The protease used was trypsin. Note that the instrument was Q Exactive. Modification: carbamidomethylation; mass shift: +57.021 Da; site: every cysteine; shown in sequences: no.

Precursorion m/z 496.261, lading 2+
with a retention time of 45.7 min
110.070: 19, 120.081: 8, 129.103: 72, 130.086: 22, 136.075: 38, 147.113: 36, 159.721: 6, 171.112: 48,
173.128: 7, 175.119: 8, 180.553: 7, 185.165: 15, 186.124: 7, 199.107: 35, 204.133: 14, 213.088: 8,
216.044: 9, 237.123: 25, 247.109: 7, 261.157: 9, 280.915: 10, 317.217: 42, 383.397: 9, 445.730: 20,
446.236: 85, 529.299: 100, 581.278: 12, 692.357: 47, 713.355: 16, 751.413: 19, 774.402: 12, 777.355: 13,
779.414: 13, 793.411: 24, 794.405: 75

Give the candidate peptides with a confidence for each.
{"TPTYPDLGK": "99%"}

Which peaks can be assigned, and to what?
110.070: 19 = unknown, 120.081: 8 = unknown, 129.103: 72 = y1-H2O, 130.086: 22 = y1-NH3, 136.075: 38 = imm. Y, 147.113: 36 = y1, 159.721: 6 = unknown, 171.112: 48 = a2,
173.128: 7 = unknown, 175.119: 8 = unknown, 180.553: 7 = unknown, 185.165: 15 = unknown, 186.124: 7 = y2-H2O, 199.107: 35 = b2, 204.133: 14 = y2, 213.088: 8 = int(PD),
216.044: 9 = unknown, 237.123: 25 = unknown, 247.109: 7 = unknown, 261.157: 9 = unknown, 280.915: 10 = unknown, 317.217: 42 = y3, 383.397: 9 = unknown, 445.730: 20 = y8++,
446.236: 85 = unknown, 529.299: 100 = y5, 581.278: 12 = unknown, 692.357: 47 = y6, 713.355: 16 = unknown, 751.413: 19 = unknown, 774.402: 12 = unknown, 777.355: 13 = unknown,
779.414: 13 = unknown, 793.411: 24 = y7, 794.405: 75 = unknown